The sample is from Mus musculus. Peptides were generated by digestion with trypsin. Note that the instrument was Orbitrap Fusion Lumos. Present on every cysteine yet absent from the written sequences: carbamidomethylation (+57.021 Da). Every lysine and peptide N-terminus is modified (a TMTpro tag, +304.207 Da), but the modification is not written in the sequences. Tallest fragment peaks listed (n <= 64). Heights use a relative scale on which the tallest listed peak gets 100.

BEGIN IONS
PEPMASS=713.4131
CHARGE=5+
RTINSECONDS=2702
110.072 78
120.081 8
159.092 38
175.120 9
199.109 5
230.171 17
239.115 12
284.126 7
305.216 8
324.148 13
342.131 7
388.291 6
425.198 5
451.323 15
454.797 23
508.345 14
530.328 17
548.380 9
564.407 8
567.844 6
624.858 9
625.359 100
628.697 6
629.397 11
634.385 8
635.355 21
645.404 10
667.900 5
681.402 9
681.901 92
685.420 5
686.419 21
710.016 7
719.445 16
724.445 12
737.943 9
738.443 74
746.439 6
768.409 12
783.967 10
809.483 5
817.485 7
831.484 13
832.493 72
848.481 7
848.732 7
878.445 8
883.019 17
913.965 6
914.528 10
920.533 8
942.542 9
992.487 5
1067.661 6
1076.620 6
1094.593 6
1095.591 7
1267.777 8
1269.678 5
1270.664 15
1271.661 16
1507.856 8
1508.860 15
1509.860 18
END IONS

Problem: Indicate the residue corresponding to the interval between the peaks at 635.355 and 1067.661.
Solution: The separation is 432.306, consistent with lysine (K) with a TMTpro tag at residue mass 432.302.

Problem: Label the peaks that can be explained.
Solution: imm. H at 110.072, imm. W at 159.092, y1 at 175.120, int(TP) at 199.109, int(HT) at 239.115, int(PEG) at 284.126, whole tag at 305.216, int(WH) at 324.148, int(PED) at 342.131, int(WHT) at 425.198, b3^2 at 454.797, b5^2 at 567.844, b6^2 at 625.359, y8^2 at 634.385, y5 at 635.355, b7^2 at 681.901, y10^2 at 719.445, b8^2 at 738.443, y11^2 at 783.967, b9^2 at 831.484, y12^2 at 832.493, y13^2 at 883.019, y14-H2O^2 at 942.542, y6 at 1067.661, y8 at 1267.777

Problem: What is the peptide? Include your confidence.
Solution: GKNPEDLIWHTPEGISIKPLYSR
Match confidence: 99%

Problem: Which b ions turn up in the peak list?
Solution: b3, b5, b6, b7, b8 and b9.